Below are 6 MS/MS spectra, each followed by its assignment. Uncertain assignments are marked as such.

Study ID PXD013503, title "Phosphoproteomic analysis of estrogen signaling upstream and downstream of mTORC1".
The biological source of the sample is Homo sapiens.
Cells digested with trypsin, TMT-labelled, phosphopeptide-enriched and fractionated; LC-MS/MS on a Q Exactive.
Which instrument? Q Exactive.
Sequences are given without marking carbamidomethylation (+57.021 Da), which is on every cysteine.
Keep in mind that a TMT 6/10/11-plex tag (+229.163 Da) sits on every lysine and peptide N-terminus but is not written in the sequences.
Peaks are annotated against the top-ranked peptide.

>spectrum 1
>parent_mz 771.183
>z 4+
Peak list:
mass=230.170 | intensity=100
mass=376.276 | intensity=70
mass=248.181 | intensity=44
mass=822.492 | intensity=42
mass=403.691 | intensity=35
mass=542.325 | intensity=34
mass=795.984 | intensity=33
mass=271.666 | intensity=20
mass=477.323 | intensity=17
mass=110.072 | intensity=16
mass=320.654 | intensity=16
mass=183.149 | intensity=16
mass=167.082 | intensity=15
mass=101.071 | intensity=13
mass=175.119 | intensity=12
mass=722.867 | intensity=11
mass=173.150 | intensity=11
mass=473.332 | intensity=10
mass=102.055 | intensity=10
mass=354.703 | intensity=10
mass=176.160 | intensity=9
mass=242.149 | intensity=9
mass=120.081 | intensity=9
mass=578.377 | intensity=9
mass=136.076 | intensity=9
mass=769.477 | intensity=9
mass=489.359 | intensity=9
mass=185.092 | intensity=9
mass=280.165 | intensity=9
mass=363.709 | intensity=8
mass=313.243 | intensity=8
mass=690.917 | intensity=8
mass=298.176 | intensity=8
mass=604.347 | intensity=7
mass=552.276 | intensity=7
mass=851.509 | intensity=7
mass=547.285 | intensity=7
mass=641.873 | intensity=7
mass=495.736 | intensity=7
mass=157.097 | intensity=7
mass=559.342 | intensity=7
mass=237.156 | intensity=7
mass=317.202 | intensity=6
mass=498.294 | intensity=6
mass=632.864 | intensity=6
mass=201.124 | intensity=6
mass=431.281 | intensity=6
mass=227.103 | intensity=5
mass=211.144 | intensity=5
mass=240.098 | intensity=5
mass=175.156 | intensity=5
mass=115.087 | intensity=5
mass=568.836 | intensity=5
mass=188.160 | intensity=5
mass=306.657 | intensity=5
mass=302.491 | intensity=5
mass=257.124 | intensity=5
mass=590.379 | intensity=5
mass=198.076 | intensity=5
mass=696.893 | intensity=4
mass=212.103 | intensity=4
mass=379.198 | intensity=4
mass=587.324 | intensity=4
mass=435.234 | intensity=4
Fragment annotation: 101.071 (immonium Q), 120.081 (immonium F), 157.097 (int PS-CO), 167.082 (int PS-H2O), 183.149 (int PI-CO), 185.092 (int PS), 201.124 (int SI), 211.144 (int PI), 230.170 (whole tag), 237.156 (b2^2+), 242.149 (int LQ), 257.124 (int QQ), 271.666 (b3-H3PO4^2+), 280.165 (int PSI-H2O), 298.176 (int PSI), 317.202 (b1), 320.654 (b3^2+), 363.709 (b5-H3PO4^2+), 376.276 (y1), 403.691 (b5-H2O^2+), 477.323 (y2), 495.736 (b7-H2O^2+), 542.325 (b3-H3PO4), 552.276 (b8-H2O^2+), 559.342 (int SNK), 568.836 (b9-H3PO4^2+), 578.377 (y3), 590.379 (y6^2+), 632.864 (b10-H3PO4^2+), 690.917 (y8^2+), 696.893 (b11-H3PO4^2+), 769.477 (int PISNK), 795.984 (y10^2+), 822.492 (y5)
Possible peptides:
* SRS[+79.9663]PSPSILQQPISNKPFTTK with an M+1 precursor	very high, 98%
Mods: phosphorylation on S3
Formula: C126[13C]12H230N32[15N]3O41P
Explained intensity: 69%

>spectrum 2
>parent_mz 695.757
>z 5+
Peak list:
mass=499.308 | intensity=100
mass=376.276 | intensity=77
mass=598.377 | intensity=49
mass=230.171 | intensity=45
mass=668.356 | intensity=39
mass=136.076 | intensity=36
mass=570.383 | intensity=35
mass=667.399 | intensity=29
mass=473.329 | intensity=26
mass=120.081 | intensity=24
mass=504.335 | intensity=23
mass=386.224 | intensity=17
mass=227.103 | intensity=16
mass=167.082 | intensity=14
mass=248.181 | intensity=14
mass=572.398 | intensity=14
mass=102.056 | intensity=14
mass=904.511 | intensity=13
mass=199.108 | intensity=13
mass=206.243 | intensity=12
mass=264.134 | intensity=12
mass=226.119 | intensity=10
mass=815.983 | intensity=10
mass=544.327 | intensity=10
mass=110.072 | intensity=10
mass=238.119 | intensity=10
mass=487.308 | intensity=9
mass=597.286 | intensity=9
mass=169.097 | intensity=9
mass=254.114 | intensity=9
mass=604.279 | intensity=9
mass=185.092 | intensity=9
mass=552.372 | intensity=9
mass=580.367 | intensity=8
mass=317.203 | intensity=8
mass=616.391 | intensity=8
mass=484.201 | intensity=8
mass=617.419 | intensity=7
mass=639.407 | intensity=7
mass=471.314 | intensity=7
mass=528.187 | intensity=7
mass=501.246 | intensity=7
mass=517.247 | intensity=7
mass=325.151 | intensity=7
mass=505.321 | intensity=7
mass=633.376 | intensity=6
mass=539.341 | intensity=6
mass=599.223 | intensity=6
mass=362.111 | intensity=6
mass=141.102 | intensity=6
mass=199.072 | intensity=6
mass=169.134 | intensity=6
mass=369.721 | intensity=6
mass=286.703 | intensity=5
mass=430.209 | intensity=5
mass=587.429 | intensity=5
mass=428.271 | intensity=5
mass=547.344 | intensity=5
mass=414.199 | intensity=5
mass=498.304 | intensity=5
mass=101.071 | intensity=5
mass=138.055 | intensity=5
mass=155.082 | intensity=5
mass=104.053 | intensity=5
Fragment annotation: no assignments
Possible peptides: unassigned

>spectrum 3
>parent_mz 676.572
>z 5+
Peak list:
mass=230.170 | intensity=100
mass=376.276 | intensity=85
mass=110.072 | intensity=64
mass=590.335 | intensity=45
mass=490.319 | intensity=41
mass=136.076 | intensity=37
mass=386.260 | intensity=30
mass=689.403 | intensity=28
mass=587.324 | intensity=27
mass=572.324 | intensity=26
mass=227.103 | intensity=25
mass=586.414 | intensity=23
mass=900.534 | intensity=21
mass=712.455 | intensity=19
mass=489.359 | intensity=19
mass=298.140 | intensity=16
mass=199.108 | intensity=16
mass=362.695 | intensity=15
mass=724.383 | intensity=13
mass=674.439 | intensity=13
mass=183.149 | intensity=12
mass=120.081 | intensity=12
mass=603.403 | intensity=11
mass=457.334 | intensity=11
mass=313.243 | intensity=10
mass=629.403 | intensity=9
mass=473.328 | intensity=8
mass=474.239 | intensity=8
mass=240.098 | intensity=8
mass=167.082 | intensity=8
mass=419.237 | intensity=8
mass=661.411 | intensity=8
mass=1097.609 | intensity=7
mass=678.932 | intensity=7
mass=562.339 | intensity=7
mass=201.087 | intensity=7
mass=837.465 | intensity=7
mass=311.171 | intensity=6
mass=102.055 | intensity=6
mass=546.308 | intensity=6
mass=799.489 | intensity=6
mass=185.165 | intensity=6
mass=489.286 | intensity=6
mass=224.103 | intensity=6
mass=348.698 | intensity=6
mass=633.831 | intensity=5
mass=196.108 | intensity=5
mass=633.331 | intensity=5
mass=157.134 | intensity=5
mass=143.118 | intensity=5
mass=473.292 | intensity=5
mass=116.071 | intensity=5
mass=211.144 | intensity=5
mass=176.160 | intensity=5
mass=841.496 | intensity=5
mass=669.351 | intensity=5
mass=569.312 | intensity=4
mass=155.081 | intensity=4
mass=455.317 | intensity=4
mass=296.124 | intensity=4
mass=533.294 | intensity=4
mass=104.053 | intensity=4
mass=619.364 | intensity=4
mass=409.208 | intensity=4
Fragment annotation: no assignments
Possible peptides: not identified

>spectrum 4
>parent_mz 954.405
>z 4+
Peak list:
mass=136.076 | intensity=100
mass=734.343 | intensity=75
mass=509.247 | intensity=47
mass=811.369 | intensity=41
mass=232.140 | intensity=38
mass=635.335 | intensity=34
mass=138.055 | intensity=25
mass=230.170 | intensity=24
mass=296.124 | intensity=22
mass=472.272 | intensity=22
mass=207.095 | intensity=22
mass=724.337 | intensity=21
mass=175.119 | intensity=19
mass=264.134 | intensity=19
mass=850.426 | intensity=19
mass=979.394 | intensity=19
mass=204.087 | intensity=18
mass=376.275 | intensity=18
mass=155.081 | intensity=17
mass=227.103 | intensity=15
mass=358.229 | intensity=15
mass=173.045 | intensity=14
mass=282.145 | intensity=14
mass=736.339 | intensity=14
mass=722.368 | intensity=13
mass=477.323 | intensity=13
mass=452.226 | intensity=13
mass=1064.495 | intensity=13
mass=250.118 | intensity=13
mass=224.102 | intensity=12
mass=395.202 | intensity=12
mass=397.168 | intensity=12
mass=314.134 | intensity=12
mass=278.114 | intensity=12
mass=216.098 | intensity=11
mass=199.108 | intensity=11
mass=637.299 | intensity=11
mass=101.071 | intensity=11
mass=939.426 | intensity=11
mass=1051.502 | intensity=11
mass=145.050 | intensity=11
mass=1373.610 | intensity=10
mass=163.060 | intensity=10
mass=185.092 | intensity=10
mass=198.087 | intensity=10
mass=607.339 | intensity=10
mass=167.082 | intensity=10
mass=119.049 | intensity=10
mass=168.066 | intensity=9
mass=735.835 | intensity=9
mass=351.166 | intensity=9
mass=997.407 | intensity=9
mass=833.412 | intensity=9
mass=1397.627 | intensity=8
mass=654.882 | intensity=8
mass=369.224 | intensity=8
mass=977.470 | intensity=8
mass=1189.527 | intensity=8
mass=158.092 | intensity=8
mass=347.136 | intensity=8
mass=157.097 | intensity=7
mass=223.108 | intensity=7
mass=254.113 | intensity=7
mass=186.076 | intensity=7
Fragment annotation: no assignments
Possible peptides: no peptide assigned

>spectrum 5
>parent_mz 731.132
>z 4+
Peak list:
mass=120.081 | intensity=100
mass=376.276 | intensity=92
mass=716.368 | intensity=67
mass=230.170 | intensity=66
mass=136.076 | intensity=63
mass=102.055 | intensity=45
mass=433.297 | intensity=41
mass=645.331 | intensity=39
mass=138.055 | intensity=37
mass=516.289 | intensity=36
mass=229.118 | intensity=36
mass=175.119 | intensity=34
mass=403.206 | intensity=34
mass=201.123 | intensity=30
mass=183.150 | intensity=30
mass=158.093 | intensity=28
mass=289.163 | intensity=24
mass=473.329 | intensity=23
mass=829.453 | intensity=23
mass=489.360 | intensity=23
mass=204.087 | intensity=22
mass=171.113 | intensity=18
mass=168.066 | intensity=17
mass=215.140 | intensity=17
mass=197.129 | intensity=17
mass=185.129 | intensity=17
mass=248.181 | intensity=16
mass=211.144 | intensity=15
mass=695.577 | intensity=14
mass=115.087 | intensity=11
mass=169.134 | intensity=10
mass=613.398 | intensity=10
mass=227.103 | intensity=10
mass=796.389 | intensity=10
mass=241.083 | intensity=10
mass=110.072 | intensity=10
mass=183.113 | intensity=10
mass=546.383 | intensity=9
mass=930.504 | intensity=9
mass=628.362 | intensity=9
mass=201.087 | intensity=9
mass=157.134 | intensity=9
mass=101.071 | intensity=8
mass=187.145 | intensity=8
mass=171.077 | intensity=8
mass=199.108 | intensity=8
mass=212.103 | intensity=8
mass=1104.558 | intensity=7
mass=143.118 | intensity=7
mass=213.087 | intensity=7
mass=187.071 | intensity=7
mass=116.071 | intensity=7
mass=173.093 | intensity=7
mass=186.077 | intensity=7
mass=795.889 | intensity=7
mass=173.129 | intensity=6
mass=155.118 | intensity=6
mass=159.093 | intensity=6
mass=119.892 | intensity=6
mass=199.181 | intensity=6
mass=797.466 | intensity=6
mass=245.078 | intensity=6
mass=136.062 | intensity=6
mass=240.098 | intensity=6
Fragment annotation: no assignments
Possible peptides: unidentified

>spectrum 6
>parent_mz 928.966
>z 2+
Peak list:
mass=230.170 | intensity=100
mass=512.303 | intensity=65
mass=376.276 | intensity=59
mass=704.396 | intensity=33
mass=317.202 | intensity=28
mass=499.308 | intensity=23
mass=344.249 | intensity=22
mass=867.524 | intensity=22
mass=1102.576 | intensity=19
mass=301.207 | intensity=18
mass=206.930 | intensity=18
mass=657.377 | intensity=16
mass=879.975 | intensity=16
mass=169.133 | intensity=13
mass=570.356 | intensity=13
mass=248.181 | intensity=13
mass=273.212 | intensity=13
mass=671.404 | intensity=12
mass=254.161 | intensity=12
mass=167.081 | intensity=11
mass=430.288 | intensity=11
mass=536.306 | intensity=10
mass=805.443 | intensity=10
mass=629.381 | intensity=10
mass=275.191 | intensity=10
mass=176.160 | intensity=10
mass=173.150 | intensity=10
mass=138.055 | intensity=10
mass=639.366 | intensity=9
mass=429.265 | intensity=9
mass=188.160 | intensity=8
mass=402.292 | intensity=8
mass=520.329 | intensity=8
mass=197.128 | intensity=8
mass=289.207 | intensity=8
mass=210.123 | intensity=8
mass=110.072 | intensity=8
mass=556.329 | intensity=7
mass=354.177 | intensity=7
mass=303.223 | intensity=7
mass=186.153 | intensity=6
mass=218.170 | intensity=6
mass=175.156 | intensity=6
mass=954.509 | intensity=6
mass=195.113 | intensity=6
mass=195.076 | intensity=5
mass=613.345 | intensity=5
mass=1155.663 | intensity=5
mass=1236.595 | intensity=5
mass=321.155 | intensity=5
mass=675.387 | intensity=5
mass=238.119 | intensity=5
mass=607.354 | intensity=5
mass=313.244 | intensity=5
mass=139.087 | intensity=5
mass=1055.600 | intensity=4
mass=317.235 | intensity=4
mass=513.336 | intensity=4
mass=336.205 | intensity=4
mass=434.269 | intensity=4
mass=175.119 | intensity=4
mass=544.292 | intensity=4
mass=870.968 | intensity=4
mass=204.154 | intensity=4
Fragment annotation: 230.170 (whole tag), 289.207 (a1), 317.202 (b1), 376.276 (y1), 402.292 (a2), 430.288 (b2), 499.308 (b3-H3PO4), 536.306 (y2), 556.329 (b4-H3PO4), 657.377 (b5-H3PO4), 704.396 (y4), 805.443 (y5), 879.975 (p-H3PO4^2+), 954.509 (b8-H3PO4), 1102.576 (y8)
Possible peptides:
* SIS[+79.9663]GTPAETPACK	moderate, 75%
* SISGT[+79.9663]PAETPACK	very low, 25%
The peaks do not settle the modification site.